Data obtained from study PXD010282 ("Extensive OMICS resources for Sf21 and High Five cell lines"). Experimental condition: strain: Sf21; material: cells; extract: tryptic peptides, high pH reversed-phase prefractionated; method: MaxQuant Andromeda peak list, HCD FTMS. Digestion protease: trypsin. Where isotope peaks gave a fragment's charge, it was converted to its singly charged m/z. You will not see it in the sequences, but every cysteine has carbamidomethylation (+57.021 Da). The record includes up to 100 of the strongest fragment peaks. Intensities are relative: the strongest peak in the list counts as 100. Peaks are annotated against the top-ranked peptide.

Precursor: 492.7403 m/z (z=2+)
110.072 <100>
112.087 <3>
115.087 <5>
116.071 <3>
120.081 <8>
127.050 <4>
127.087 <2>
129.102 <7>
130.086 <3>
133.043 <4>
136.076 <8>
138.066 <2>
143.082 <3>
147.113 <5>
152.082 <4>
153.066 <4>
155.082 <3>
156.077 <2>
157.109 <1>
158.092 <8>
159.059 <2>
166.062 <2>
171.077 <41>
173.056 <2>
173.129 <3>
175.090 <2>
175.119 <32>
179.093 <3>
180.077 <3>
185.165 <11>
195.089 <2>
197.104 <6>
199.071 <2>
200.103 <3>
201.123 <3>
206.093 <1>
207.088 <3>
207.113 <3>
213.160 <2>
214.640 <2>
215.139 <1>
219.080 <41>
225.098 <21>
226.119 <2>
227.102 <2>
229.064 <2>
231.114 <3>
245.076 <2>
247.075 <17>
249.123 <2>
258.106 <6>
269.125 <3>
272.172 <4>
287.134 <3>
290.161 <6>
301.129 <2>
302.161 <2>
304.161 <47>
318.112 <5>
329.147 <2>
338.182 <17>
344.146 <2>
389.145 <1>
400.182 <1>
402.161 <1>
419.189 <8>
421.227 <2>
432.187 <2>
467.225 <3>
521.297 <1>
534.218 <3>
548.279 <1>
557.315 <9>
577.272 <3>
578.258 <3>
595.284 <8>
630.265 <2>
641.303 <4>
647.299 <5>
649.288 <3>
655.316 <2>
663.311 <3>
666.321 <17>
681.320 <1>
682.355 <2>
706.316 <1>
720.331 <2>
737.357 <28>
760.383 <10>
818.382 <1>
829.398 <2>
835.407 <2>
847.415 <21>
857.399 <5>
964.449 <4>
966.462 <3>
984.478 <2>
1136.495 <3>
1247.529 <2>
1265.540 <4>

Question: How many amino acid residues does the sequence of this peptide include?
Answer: Residue count: 8.

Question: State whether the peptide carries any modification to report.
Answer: No modifications to list.

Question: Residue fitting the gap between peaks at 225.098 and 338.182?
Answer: The distance between the peaks is 113.084, which fits the residue mass of leucine or isoleucine (L/I), 113.084.

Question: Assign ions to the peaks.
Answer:
175.12  y1 +R
304.16  y2 +E
419.19  y3 +D
534.22  y4 +D
647.30  y5 +L
760.38  y6 +L
847.42  y7 +S
225.10  b2 +HS
338.18  b3 +L
681.32  b6 +LDD
157.11  y1-H2O
158.09  y1-NH3
287.13  y2-NH3
402.16  y3-NH3
829.40  y7-H2O
207.09  b2-H2O
548.28  b5-H2O
663.31  b6-H2O
197.10  a2
984.48  prec
173.13  internal SL-CO
201.12  internal SL
245.08  internal DE
344.15  internal LDD
110.07  Imm-H
112.09  Imm-R-NH3

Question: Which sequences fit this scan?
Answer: HSLLDDER (99%)

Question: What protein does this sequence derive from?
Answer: CCR4-NOT transcription complex subunit 4 (LOC118280612, A0A9R0ERX3, Spodoptera frugiperda), residues 474 to 481; it is shared, with other genes numbering 1.

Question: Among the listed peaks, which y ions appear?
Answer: y1, y2, y3, y4, y5, y6 and y7.

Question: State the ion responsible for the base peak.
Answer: m/z: 110.072 | Ion: Imm-H | Description: the immonium ion of histidine

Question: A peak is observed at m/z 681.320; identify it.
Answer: At m/z 681.320: b6, corresponding to the first 6 residues (HSLLDD), charge 1+.